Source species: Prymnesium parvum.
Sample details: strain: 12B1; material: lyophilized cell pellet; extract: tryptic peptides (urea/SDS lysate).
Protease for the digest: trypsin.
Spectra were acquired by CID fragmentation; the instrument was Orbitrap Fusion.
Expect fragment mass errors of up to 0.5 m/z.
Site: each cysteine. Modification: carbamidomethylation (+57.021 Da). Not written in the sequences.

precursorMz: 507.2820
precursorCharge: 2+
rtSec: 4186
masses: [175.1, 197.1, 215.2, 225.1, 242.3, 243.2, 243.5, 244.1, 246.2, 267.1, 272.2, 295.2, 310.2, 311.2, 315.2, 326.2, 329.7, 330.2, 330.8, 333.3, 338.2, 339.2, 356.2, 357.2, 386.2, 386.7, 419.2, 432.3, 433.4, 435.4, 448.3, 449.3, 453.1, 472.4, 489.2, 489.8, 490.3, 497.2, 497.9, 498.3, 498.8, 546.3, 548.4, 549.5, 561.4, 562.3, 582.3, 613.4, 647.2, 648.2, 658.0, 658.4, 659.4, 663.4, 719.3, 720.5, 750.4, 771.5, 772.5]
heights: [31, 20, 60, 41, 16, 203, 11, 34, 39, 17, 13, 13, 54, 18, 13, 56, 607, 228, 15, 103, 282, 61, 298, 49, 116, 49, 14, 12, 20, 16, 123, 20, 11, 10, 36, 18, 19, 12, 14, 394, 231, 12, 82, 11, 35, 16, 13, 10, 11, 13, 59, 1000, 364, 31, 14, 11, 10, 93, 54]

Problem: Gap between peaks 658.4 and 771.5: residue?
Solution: Gap: 113.1 | Match: leucine or isoleucine (L/I) | Residue mass: 113.1

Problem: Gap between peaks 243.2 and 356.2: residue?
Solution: The spacing of 113.0 matches leucine or isoleucine (L/I), whose residue mass is 113.1.

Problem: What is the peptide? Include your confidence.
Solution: ELLPLDSAR
Certainty: almost certain
Alternative assignments: n/a

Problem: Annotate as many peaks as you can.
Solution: 175.1 y1, 246.2 y2, 333.3 y3, 448.3 y4, 561.4 y5, 658.4 y6, 329.7 y6^2, 771.5 y7, 386.2 y7^2, 243.2 b2, 356.2 b3, 225.1 b2-18, 338.2 b3-18, 548.4 b5-18, 663.4 b6-18, 215.2 a2, 498.3 p-18^2, 357.2 b3 M+1, 449.3 y4 M+1, 549.5 b5-18 M+1, 562.3 y5 M+1, 659.4 y6 M+1, 772.5 y7 M+1

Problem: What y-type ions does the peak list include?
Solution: y1, y2, y3, y4, y5, y6 and y7.

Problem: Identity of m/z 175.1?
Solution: The ion y1 accounts for m/z 175.1: the last residue (R), charge 1+.

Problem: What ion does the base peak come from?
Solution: m/z 658.4 is due to y6, that is, the last 6 residues (PLDSAR), charge 1+.